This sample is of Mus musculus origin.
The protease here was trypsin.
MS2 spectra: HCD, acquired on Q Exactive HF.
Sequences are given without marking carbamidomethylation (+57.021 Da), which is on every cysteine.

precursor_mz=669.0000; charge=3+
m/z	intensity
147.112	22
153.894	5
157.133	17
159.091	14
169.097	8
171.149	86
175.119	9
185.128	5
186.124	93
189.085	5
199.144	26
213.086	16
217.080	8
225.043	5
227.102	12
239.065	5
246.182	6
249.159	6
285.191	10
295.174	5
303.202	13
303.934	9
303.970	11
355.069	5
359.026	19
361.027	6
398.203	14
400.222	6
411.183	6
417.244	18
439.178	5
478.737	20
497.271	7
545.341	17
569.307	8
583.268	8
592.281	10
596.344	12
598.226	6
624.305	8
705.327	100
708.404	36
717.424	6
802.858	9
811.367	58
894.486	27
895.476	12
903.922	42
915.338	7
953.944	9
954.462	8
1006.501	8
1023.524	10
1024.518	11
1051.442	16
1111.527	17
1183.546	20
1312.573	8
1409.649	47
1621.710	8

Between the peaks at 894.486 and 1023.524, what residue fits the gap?
For a gap of 129.038, the match is glutamate (E), with residue mass 129.043.

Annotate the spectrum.
y1 = 147.112 | W immonium = 159.091 | a2 = 171.149 | internal-GK = 186.124 | b2 = 199.144 | internal-PD = 213.086 | internal-PE = 227.102 | y2 = 246.182 | y3-H2O = 285.191 | y3 = 303.202 | internal-GKPD = 398.203 | y4-NH3 = 400.222 | y4 = 417.244 | y5 = 545.341 | y9-H2O(2+) = 583.268 | y9(2+) = 592.281 | b6 = 596.344 | y11(2+) = 705.327 | y6 = 708.404 | y13-NH3(2+) = 802.858 | y13(2+) = 811.367 | y7 = 894.486 | y15(2+) = 903.922 | y8-NH3 = 1006.501 | y8 = 1023.524 | y9 = 1183.546 | y11 = 1409.649 | y13 = 1621.710

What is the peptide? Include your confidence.
  VVGKPDPECEWYKNGVK (0.99)

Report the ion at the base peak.
The signal at m/z 705.327 corresponds to y11(2+), namely the last 11 residues (PECEWYKNGVK), charge 2+.

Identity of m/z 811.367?
Ion y13(2+) is the peak at m/z 811.367: the last 13 residues (PDPECEWYKNGVK), charge 2+.

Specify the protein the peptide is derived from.
Titin (Ttn, A2ASS6), residues 2107 to 2123.